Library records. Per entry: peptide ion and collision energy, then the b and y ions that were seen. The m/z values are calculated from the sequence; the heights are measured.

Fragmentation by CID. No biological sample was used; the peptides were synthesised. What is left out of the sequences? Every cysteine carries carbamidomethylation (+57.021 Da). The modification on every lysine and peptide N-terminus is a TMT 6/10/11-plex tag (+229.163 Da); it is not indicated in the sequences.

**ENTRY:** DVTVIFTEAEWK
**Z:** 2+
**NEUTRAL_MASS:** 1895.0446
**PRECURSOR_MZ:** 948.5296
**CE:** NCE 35
mz	height [%]	Ion
345.197	30	b1
376.276	24	y1
444.266	28	b2
496.766	1	y6 2+
545.313	46	b3
562.355	61	y2
570.300	2	y7 2+
626.842	23	y8 2+
644.382	77	b4
676.377	1	y9 2+
691.398	22	y3
726.900	2	y10 2+
757.466	80	b5
762.435	45	y4
776.435	2	y11 2+
891.477	29	y5
904.534	44	b6
992.525	48	y6
1005.582	12	b7
1134.624	22	b8
1139.593	100	y7
1205.661	9	b9
1252.677	77	y8
1334.704	35	b10
1351.746	26	y9
1452.794	29	y10
1520.783	6	b11
1551.862	11	y11

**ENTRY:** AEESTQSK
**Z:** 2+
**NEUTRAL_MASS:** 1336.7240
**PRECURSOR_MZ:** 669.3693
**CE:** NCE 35
mz	height [%]	Ion
301.207	34	b1
376.276	32	y1
390.227	1	y5 2+
430.250	71	b2
454.748	2	y6 2+
463.308	61	y2
519.269	2	y7 2+
559.292	100	b3
591.366	56	y3
646.325	68	b4
692.414	35	y4
747.372	22	b5
779.446	98	y5
875.431	35	b6
908.489	72	y6
962.463	25	b7
1037.531	47	y7

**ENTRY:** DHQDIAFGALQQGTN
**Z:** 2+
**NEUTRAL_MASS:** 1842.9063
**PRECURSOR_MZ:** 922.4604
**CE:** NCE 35
mz	height [%]	Ion
345.197	4	b1
419.188	6	y4
482.256	4	b2
528.769	6	b7 2+
547.247	6	y5
557.280	13	b8 2+
592.799	25	b9 2+
610.315	6	b3
649.341	10	b10 2+
660.331	5	y6
713.370	20	b11 2+
725.342	18	b4
731.368	2	y7
750.365	6	y14 2+
777.399	49	b12 2+
788.390	9	y8
805.910	10	b13 2+
838.426	37	b5
856.434	100	b14 2+
909.463	19	b6
935.458	5	y9
1006.495	9	y10
1056.531	34	b7
1113.553	10	b8
1119.579	4	y11
1184.590	22	b9
1234.606	2	y12
1297.674	31	b10
1425.732	15	b11
1499.724	5	y14

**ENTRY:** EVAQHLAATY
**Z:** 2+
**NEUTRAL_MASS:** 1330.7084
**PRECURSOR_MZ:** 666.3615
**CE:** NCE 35
mz	height [%]	Ion
283.129	4	y2
359.213	1	b1
397.722	30	b5 2+
425.203	2	y4
437.725	12	y8 2+
454.264	53	b6 2+
458.281	1	b2
489.782	57	b7 2+
525.301	89	b8 2+
529.318	2	b3
538.287	3	y5
575.825	100	b9 2+
675.346	2	y6
794.436	11	b5
874.442	1	y8
907.520	10	b6
978.557	2	b7
1049.594	3	b8

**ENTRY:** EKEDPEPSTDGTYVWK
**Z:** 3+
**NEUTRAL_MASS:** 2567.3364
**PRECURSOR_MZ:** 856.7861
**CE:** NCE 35
mz	height [%]	Ion
359.213	1	b1
376.276	4	y1
423.260	3	b3 2+
480.774	100	b4 2+
562.355	14	y2
593.821	8	b6 2+
661.423	7	y3
685.864	2	b8 2+
691.861	6	y10 2+
736.388	2	b9 2+
793.901	26	b10 2+
804.909	4	y12 2+
822.412	3	b11 2+
824.487	9	y4
845.513	2	b3
872.936	5	b12 2+
925.534	1	y5
954.467	9	b13 2+
960.540	12	b4
982.556	14	y6
1004.002	13	b14 2+
1097.041	1	b15 2+
1097.583	4	y7
1105.573	1	y15 2+
1186.636	7	b6
1198.631	2	y8
1382.715	6	y10
1608.811	19	y12

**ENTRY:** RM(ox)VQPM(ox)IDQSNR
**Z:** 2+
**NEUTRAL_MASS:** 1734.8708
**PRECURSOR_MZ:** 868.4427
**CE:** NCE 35
mz	height [%]	Ion
376.194	1	y3
386.271	4	b1
488.729	1	y8 2+
504.252	100	y4
616.820	2	b8 2+
619.279	2	y5
632.375	1	b3
732.363	2	y6
760.434	6	b4
781.387	4	b11 2+
976.452	5	y8
1104.510	15	y9
1117.606	1	b7
1203.579	1	y10
1232.633	65	b8
1350.614	2	y11
1561.766	4	b11

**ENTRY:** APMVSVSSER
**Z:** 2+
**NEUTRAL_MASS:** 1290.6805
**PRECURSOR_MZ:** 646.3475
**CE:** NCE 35
mz	height [%]	Ion
301.207	34	b1
304.162	2	y2
391.194	2	y3
398.260	3	b2
478.226	3	y4
496.247	2	y9 2+
529.301	8	b3
577.294	4	y5
628.369	28	b4
664.326	10	y6
715.401	13	b5
763.394	8	y7
814.469	9	b6
894.435	4	y8
901.501	9	b7
988.534	4	b8
991.488	100	y9
1117.576	15	b9

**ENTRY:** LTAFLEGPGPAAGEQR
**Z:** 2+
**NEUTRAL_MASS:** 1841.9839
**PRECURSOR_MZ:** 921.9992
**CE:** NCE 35
mz	height [%]	Ion
303.178	7	y2
343.254	12	b1
444.302	13	b2
489.242	4	y4
515.339	24	b3
560.279	5	y5
662.407	43	b4
728.369	12	y7
775.492	38	b5
785.390	7	y8
882.443	38	y9
904.534	66	b6
939.464	100	y10
961.556	31	b7
1058.608	1	b8
1068.507	38	y11
1115.630	11	b9
1181.591	31	y12
1283.720	8	b11
1328.659	27	y13
1354.757	8	b12
1399.696	19	y14
1411.778	2	b13
1500.744	33	y15
1540.821	10	b14
1668.879	4	b15